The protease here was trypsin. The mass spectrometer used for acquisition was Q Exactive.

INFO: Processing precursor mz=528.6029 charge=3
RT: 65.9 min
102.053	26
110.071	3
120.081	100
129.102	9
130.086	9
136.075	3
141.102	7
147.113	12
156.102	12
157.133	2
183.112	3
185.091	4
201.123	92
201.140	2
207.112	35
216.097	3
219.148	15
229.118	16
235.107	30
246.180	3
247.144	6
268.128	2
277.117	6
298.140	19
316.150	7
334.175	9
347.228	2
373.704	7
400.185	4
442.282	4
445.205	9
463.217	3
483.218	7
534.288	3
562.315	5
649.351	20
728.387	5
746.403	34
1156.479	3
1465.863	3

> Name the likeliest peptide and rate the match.
DISFVFEPSTNTVK (99%)

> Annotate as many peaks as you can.
102.05 = imm(E), 120.08 = imm(F), 129.10 = y1-18, 130.09 = y1-17, 147.11 = y1, 185.09 = internal PS, 201.12 = a2, 207.11 = internal SF-28, 216.10 = internal TN, 219.15 = internal FV-28, 229.12 = b2, 235.11 = internal SF, 246.18 = y2, 247.14 = internal FV, 277.12 = internal FE, 298.14 = b3-18, 316.15 = b3, 334.18 = internal SFV, 347.23 = y3, 373.70 = y7^2, 400.19 = internal PSTN, 445.21 = b4-18, 463.22 = b4, 562.32 = y5, 649.35 = y6, 728.39 = y7-18, 746.40 = y7

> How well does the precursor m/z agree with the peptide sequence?
Taking 528.6032 as the calculated m/z, the error equals -0.6 ppm.

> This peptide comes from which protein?
Lipoprotein (HMPREF9195_01508, A0AA87NQS1, Treponema medium), residues 62 to 75.

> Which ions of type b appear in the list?
b2, b3 and b4.